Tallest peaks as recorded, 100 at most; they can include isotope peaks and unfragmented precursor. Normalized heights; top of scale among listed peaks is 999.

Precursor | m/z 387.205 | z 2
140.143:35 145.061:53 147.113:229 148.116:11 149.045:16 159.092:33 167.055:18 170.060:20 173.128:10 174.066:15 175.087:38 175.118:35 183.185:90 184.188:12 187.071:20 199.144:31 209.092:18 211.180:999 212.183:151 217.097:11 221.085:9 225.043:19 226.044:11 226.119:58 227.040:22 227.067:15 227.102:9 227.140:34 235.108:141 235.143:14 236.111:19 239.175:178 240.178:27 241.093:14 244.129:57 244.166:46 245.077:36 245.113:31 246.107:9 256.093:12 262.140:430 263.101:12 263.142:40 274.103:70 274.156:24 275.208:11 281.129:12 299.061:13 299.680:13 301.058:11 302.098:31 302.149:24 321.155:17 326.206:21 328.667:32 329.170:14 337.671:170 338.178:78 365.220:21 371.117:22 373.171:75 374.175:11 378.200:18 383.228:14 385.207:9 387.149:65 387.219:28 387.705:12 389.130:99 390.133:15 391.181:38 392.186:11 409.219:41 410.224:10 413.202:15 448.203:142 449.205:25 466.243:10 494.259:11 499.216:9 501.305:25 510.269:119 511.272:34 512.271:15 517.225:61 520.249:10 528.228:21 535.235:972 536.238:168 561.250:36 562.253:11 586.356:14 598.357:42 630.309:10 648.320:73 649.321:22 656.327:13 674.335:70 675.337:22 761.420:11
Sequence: (+26.02)-VLSGEDK, about even, 60%; else none of these, about even, 40%
Measured neutral mass: 772.395 Da
Ion assignments: 147.113 [y1 +K], 262.140 [y2 +D], 391.181 [y3 +E], 448.203 [y4 +G], 535.235 [y5 +S], 648.320 [y6 +L], 239.175 [b2 +(+26.02)-VL], 326.206 [b3 +S], 383.228 [b4 +G], 244.129 [y2-H2O], 245.113 [y2-NH3], 373.171 [y3-H2O], 517.225 [y5-H2O], 630.309 [y6-H2O], 365.220 [b4-H2O], 494.259 [b5-H2O], 211.180 [a2], 378.200 [prec-H2O 2+], 145.061 [SG internal], 187.071 [GE internal], 227.067 [ED-H2O internal], 245.077 [ED internal], 256.093 [SGE-H2O internal], 274.103 [SGE internal], 302.098 [GED internal], 389.130 [SGED internal], 148.116 [y1 13C], 212.183 [a2 13C], 240.178 [b2 13C], 263.142 [y2 13C], 374.175 [y3-H2O 13C], 390.133 [SGED internal 13C], 392.186 [y3 13C], 449.205 [y4 13C], 536.238 [y5 13C], 649.321 [y6 13C]

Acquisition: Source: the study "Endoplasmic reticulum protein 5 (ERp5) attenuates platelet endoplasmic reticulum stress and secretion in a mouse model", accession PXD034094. The sample derives from Mus musculus. Conditions of this sample: genotype: wild type; material: platelet releasate; treatment: thrombin 0.5 U/ml; time: 5 min; sex: male. The digest was prepared with trypsin. Acquisition details: instrument Q Exactive HF, fragmentation HCD.